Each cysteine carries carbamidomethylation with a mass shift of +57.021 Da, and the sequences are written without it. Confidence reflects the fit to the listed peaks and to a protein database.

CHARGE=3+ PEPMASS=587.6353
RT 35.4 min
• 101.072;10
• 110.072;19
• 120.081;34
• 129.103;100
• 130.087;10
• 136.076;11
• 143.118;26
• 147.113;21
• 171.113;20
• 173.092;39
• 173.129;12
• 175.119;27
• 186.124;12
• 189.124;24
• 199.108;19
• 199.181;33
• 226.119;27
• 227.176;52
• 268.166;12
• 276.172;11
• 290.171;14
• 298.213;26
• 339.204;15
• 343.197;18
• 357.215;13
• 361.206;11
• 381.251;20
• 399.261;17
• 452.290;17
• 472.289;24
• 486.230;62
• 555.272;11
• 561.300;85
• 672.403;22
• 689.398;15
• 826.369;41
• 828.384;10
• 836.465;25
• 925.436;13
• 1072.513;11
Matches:
  RVDDPQDVFKPTTSR, probable, 90%
PTMs: none
Calculated monoisotopic mass: 1759.8853 Da
Error: -0.7 ppm
Cleavages seen: 6 of 14
Protein: SUN domain-containing protein 1 (SUN1, O94901)
Organism: Homo sapiens
Order taken from the database: R1-D4, P5-D7, P11-S14
Ion assignments: {"imm. Q": 101.072, "imm. F": 120.081, "y1": 175.119, "internal VFKP": 472.289, "b4": 486.230, "y5": 561.300, "y6": 689.398, "b7": 826.369, "y7": 836.465, "b8": 925.436, "b9": 1072.513}

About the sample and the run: Origin (species): Homo sapiens. Sample conditions: material: liver tissue; method: LC-MS/MS, Q Exactive HF. The experiment used HCD for fragmentation.